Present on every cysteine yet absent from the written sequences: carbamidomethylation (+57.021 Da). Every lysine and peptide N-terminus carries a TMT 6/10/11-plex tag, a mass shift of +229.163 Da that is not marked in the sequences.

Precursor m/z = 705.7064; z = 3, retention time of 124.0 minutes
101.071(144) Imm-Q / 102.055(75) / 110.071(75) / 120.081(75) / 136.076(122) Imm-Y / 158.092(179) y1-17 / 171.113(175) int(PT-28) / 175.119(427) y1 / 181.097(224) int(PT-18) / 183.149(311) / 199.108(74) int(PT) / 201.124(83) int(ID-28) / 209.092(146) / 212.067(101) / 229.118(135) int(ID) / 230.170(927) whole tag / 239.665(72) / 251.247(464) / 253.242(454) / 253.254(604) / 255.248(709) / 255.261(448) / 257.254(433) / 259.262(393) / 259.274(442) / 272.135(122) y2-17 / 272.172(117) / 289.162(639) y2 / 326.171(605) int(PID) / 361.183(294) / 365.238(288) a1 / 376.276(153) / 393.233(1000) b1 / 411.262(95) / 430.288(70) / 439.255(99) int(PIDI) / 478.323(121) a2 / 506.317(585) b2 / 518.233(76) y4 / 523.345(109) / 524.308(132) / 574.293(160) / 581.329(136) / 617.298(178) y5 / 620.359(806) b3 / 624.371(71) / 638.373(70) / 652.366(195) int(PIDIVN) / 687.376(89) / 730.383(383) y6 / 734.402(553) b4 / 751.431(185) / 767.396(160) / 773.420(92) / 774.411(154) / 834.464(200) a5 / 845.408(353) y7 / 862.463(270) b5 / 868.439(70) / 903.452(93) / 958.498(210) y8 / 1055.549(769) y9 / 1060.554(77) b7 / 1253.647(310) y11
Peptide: YINNQPTPIDIVNN(deam)NR
Reliability: 0.95
PTMs: deamidation on N14 | Formula: C89[13C]4H148N25[15N]O30 | Monoisotopic mass: 2114.0959 Da | Mass error: +0.7 ppm | Taxon: Mytilus galloprovincialis | Measured neutral mass: 2114.097 Da | Stretches of unproven order: P6-T7, N13-N14

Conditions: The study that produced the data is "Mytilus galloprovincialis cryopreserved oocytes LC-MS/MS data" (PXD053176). The sample was taken from Mytilus galloprovincialis. Sample details: material: oocytes; multiplexed conditions: seawater control, DMSO 1.5 M, ethylene glycol 1.5 M, each cryoprotectant with flash freezing or monitored slow freezing; fraction: 3. The enzyme used for digestion was trypsin. Instrument of acquisition: LTQ Orbitrap Elite.